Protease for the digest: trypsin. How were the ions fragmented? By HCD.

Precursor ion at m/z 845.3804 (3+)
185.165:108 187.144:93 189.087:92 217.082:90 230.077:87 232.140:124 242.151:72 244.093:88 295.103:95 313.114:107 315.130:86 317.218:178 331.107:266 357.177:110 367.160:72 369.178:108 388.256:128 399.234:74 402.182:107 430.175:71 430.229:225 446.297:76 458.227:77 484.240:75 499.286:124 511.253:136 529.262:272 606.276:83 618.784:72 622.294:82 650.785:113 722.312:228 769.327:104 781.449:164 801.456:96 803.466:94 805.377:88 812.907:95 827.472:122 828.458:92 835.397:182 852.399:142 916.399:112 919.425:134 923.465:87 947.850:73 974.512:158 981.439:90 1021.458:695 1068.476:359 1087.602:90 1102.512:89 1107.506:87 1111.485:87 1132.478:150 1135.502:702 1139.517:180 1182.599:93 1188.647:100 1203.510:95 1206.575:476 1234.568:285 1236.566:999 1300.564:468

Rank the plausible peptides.
SEGRYELADNVPASEFM(ox)NFEGR
Reliability: 99%

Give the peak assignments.
y2 (232.140), y5 (622.294), y6 (769.327), y7 (916.399), y9 (1132.478), y10 (1203.510), y11 (1300.564), y11++ (650.785), b2 (217.082), b6 (722.312), b7 (835.397), b9 (1021.458), b10 (1135.502), b11 (1234.568), y7-CH4SO (852.399), y8-CH4SO (981.439), y9-CH4SO (1068.476), y10-CH4SO (1139.517), y11-CH4SO (1236.566), y11-CH4SO++ (618.784), a2 (189.087), a10 (1107.506), a11 (1206.575)

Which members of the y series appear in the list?
y2, y5, y6, y7, y9, y10 and y11.

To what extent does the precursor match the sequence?
We calculate m/z 845.3799, so the error is +0.6 ppm.

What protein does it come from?
Methionine--tRNA ligase (metG, P59077), residues 323 to 344.

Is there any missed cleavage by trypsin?
Yes, 1; the enzyme did not cut after R4.